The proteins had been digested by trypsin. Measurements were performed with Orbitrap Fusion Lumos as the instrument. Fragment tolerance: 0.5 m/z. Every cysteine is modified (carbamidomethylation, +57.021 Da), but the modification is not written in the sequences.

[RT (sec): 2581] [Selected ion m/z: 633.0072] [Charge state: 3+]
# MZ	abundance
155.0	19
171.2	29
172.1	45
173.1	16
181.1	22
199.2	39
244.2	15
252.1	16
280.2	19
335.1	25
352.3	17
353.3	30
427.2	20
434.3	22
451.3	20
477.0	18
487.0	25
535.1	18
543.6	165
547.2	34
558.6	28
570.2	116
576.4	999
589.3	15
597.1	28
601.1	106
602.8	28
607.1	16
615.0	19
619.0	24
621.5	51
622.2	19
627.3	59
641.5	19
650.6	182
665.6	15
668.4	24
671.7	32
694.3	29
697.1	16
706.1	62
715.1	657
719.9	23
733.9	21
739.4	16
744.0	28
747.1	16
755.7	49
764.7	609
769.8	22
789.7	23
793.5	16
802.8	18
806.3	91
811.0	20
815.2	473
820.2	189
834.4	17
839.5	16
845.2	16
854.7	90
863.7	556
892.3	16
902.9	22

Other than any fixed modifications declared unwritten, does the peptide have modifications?
No.

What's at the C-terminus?
Arginine (R).

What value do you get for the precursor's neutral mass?
1896.000 Da = 3 × (m/z − 1.00728).

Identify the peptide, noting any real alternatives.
{"GNPTVEVDLHTAKGRFR": "99%"}

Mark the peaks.
y8^2+ at 487.0, y9^2+ at 543.6, y10^2+ at 601.1, y11^2+ at 650.6, y12^2+ at 715.1, y13^2+ at 764.7, y14^2+ at 815.2, y15^2+ at 863.7, y15^3+ at 576.4, b2 at 172.1, y15-H2O^2+ at 854.7, a6 or y15-H2O^3+ at 570.2, y14-H2O^2+ or y14-NH3^2+ at 806.3

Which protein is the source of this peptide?
Beta-enolase (ENO3, A0ABM5EJR9), residues 16 to 32.

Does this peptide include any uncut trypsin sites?
2 found, after K13 and R15.

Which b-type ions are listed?
b2.

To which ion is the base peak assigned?
m/z 576.4, ion y15^3+, the last 15 residues (PTVEVDLHTAKGRFR), charge 3+.